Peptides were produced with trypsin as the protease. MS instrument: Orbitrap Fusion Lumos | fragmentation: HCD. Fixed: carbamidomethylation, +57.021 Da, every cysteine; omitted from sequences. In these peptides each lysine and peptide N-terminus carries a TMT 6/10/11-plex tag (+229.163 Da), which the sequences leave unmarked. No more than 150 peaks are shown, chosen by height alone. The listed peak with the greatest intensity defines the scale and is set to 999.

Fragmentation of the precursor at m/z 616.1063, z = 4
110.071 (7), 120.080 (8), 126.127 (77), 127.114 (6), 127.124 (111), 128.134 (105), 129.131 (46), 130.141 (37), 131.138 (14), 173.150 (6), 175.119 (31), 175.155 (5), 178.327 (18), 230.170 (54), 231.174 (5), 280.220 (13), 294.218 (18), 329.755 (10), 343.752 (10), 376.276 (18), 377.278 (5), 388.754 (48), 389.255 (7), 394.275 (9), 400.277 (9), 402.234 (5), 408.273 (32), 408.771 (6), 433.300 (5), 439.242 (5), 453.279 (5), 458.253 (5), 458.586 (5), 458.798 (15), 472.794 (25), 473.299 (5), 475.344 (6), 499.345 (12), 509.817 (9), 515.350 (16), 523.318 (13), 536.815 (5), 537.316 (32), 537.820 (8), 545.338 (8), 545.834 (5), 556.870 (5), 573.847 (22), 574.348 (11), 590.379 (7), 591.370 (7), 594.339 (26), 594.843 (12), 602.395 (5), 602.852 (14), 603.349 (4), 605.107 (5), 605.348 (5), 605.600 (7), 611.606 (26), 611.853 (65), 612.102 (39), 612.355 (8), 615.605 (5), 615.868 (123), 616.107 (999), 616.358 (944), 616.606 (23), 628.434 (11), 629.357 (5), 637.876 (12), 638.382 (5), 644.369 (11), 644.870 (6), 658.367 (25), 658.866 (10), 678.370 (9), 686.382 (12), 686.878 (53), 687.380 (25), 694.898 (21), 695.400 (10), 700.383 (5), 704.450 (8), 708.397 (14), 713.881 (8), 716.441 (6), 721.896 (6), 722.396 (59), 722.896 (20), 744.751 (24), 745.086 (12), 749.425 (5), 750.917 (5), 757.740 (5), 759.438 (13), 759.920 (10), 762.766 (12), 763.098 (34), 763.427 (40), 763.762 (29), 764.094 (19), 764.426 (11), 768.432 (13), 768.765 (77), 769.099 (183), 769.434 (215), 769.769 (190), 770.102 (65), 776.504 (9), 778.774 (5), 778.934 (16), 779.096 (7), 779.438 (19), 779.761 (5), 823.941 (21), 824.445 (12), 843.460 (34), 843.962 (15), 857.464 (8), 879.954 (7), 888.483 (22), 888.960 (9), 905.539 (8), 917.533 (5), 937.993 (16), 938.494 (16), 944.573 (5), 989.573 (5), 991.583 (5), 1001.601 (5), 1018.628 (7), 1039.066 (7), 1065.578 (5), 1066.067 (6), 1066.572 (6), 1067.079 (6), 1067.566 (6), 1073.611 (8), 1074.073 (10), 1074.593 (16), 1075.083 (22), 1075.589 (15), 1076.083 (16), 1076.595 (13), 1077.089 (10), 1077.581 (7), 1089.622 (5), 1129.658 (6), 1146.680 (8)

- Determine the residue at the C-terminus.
  It is arginine (R).

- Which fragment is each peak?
  175.119	y1
776.504	y4
388.754	y4++
905.539	y5
453.279	y5++
1018.628	y6
509.817	y6++
545.338	y7++
1146.680	y8
573.847	y8++
637.876	y9++
694.898	y10++
823.941	y12++
937.993	y14++
294.218	b1++
343.752	b2++
408.273	b3++
944.573	b4
472.794	b4++
537.316	b5++
594.339	b6++
658.367	b7++
686.878	b8++
722.396	b9++
778.934	b10++
843.460	b11++
763.098	b14+++
515.350	y2-NH3
628.434	y3-NH3
1001.601	y6-NH3
1129.658	y8-NH3
629.357	y9-NH3++
686.382	y10-NH3++
879.954	y13-NH3++
678.370	b8-NH3++
713.881	b9-NH3++
611.606	precursor-H2O++++
611.853	precursor-NH3++++
616.107	precursor++++
230.170	intact tag
126.127	reporter ion
127.124	reporter ion
128.134	reporter ion
129.131	reporter ion
130.141	reporter ion
131.138	reporter ion
231.174	intact tag iso1
389.255	y4++ iso1
408.771	b3++ iso1
473.299	b4++ iso1
537.820	b5++ iso1
574.348	y8++ iso1
594.843	b6++ iso1
612.102	precursor-NH3++++ iso1
612.355	precursor-NH3++++ iso2
616.358	precursor++++ iso1
616.606	precursor++++ iso2
638.382	y9++ iso1
658.866	b7++ iso1
687.380	b8++ iso1
695.400	y10++ iso1
722.896	b9++ iso1
763.427	b14+++ iso1
763.762	b14+++ iso2
764.094	b14+++ iso3
779.438	b10++ iso1
824.445	y12++ iso1
843.962	b11++ iso1
938.494	y14++ iso1

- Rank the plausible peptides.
  KVEEENQGALEMIKR, almost certain, 99%

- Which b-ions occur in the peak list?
  b1, b2, b3, b4, b5, b6, b7, b8, b9, b10, b11 and b14.

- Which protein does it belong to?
  Cytospin-B (SPECC1, Q5M775), residues 497 to 511.

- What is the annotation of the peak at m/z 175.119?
  The signal at m/z 175.119 corresponds to y1, namely the last residue (R), charge 1+.